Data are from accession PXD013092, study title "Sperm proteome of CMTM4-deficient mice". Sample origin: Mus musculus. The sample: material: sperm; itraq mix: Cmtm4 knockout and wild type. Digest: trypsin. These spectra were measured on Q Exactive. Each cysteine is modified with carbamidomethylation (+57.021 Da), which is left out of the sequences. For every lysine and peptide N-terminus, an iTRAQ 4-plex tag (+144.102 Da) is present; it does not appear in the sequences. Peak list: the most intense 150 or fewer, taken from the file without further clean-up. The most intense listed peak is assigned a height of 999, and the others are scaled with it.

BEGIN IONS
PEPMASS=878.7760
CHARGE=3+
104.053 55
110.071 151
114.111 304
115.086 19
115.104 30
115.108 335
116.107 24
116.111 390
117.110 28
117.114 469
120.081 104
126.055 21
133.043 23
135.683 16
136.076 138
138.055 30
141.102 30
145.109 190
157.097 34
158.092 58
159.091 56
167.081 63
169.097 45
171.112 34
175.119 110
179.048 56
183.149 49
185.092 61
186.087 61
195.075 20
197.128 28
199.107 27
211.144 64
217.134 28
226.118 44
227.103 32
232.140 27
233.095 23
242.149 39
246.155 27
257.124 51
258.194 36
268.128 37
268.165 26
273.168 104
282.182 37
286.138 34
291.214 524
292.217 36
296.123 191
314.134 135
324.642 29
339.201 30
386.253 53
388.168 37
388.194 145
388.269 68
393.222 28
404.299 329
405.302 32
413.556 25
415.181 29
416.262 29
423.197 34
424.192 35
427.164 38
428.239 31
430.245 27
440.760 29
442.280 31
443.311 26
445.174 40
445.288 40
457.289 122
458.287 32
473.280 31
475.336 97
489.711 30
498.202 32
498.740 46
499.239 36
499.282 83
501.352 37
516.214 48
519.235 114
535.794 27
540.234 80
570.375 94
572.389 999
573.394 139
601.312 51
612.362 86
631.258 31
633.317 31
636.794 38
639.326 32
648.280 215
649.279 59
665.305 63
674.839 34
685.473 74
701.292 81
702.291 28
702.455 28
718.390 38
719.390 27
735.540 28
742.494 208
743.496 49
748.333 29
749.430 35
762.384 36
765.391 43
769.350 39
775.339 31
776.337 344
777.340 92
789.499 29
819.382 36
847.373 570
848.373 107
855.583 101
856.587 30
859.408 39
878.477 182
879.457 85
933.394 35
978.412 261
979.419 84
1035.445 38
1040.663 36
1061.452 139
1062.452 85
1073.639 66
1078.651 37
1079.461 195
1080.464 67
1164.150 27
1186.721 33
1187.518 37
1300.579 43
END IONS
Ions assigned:
291.21	y1
404.30	y2
475.34	y3
572.39	y4
685.47	y5
742.49	y6
855.58	y7
1040.66	y9
273.17	b1
388.19	b2
519.24	b3
648.28	b4
776.34	b5
847.37	b6
978.41	b7
1079.46	b8
1061.45	b8-H2O
819.38	a6
141.10	int PA-CO
157.10	int PS-CO
158.09	int AN-CO
167.08	int PS-H2O
169.10	int PA
171.11	int LG
183.15	int LP-CO
185.09	int PS
186.09	int AN
199.11	int TP
211.14	int LP
233.10	int MT
242.15	int ALG
257.12	int ANA
268.13	int TPS-H2O
268.17	int GLP
282.18	int LPA
286.14	int TPS
296.12	int PSE-H2O
314.13	int PSE
339.20	int GLPA
388.17	int MANA
415.18	int TPSE
445.17	int PSEM
516.21	int PSEMA
104.05	immonium M
145.11	whole tag
114.11	tag reporter
115.10	tag reporter
115.11	tag reporter
116.11	tag reporter
116.11	tag reporter
117.11	tag reporter
117.11	tag reporter
292.22	y1 iso1
405.30	y2 iso1
573.39	y4 iso1
649.28	b4 iso1
743.50	y6 iso1
777.34	b5 iso1
848.37	b6 iso1
856.59	y7 iso1
979.42	b7 iso1
1062.45	b8-H2O iso1
1080.46	b8 iso1
Candidate: QDMEQAMTPSEMANALGLPALK
Confidence: 99%
Also possible: none close
Mods: only the fixed ones
Chemical formula: C106[13C]6H188N28[15N]2O36S3
Calculated mass: 2633.3107 Da
Mass error: -1.7 ppm
Share of listed intensity explained: 70%
Bonds covered: 16 of 21
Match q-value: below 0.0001
Protein match: ADP-ribosylation factor-like protein 1 (Arl1, P61211)
Organism: Mus musculus
Observed mass: 2633.306 Da